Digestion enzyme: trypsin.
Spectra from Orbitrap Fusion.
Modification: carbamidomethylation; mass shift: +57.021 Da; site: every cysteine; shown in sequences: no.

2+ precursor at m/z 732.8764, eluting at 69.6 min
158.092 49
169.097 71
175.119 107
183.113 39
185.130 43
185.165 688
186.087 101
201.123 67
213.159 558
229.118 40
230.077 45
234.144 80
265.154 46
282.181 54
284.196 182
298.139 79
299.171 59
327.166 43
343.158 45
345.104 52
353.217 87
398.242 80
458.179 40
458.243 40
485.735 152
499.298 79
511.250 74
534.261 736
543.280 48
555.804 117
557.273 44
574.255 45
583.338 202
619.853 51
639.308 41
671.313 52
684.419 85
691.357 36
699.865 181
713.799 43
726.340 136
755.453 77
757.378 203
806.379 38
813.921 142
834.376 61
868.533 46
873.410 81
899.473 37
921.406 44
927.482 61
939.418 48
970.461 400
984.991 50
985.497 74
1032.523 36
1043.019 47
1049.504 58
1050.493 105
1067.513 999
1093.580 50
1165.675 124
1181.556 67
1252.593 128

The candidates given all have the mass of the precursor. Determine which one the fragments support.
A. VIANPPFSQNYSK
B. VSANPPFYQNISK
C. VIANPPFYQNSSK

VIANPPFSQNYSK, labeled A.

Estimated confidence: confident, 99%
Fragment matches: 234.144 y(2) | 511.250 y(4) | 639.308 y(5) | 726.340 y(6) | 873.410 y(7) | 970.461 y(8) | 485.735 y(8)++ | 1067.513 y(9) | 534.261 y(9)++ | 1181.556 y(10) | 1252.593 y(11) | 213.159 b(2) | 284.196 b(3) | 398.242 b(4) | 1049.504 y(9)-H2O | 1050.493 y(9)-NH3 | 185.165 a(2) | 158.092 internal AN-CO | 186.087 internal AN | 299.171 internal IAN | 557.273 internal PPFSQ | 671.313 internal PPFSQN